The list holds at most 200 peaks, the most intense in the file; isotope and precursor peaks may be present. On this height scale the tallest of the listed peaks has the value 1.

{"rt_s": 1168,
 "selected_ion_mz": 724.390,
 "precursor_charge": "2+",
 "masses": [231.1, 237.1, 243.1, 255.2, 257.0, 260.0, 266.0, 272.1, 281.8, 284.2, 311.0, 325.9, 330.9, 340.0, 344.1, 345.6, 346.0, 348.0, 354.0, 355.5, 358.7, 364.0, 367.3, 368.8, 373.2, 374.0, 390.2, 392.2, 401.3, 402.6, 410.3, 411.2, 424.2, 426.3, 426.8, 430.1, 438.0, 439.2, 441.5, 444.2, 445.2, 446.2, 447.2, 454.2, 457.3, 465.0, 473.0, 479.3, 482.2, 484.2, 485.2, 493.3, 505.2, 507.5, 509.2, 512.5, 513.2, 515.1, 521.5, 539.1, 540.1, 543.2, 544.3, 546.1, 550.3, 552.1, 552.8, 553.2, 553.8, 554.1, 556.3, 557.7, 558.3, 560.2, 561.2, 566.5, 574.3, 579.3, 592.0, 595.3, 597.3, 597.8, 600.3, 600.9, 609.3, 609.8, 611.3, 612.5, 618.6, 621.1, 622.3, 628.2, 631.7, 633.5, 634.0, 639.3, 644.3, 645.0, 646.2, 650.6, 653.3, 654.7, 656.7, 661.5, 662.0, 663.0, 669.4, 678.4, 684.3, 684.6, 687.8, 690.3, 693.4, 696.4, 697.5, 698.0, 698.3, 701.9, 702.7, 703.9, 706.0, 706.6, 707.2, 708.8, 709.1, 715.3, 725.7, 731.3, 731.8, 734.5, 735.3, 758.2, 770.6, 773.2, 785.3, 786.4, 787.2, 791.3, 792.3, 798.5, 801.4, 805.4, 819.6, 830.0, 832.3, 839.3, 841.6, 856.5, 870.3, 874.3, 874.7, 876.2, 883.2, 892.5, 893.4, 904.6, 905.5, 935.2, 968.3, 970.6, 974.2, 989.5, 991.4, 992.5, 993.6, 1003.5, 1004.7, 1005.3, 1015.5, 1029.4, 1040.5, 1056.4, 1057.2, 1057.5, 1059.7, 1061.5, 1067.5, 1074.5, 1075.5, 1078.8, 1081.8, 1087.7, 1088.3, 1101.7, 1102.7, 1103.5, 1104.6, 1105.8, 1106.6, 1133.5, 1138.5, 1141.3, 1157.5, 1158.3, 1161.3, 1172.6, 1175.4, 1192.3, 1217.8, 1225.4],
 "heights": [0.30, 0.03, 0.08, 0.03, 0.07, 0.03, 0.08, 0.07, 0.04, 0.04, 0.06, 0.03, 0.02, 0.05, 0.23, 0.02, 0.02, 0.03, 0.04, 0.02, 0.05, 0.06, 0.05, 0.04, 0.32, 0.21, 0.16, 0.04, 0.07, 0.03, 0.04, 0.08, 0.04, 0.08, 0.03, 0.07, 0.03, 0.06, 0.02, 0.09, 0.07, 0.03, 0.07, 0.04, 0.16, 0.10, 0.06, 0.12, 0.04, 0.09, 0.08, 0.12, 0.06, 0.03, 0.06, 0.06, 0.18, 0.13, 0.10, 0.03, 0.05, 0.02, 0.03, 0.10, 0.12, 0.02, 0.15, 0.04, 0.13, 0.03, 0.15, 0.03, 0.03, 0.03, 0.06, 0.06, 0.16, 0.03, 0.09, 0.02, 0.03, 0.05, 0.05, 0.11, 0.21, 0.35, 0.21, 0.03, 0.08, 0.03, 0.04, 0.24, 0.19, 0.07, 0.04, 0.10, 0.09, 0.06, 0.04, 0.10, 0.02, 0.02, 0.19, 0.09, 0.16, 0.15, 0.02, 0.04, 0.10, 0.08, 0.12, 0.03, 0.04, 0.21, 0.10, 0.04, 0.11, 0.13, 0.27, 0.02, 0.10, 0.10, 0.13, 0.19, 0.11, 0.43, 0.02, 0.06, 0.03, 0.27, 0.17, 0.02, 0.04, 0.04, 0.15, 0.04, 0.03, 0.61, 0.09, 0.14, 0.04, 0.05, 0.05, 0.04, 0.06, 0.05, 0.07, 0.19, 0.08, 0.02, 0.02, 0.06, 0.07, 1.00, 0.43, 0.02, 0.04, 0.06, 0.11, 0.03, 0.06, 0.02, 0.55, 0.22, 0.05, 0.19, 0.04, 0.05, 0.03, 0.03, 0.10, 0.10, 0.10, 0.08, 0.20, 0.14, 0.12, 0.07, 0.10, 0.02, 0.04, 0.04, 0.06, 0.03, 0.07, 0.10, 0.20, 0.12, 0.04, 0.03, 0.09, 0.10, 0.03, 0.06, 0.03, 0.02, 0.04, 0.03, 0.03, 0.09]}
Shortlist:
1) TELLVTGTKDNTR, firm
Mods: none
Share of listed intensity explained: 34%
Cleavages seen: 9 of 12
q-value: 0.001
From protein: PRIT domain-containing protein (A0AAU7BBB6)
Precursor neutral mass: 1446.765 Da
Marked peaks:
231.1: b2
344.1: b3
373.2: y3-NH3
390.2: y3
439.2: b4-H2O
457.3: b4
505.2: y4
552.8: y10++
556.3: b5
609.8: y11++
639.3: b6-H2O
696.4: b7-H2O
697.5: b7-H2O isotope
715.3: parent-H2O++
734.5: y6
791.3: y7
792.3: y7 isotope
892.5: y8
893.4: y8 isotope
991.4: y9
992.5: y9 isotope
1040.5: b10-H2O
1104.6: y10
1172.6: b11

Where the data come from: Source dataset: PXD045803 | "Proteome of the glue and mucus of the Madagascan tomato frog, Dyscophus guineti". Material from Dyscophus guineti was analysed. Recorded for this sample: time: adult. The protein sample was treated with trypsin for digestion. Instrument of acquisition: Q Exactive. Fragments were measured at unit resolution, so match them within 0.5 m/z.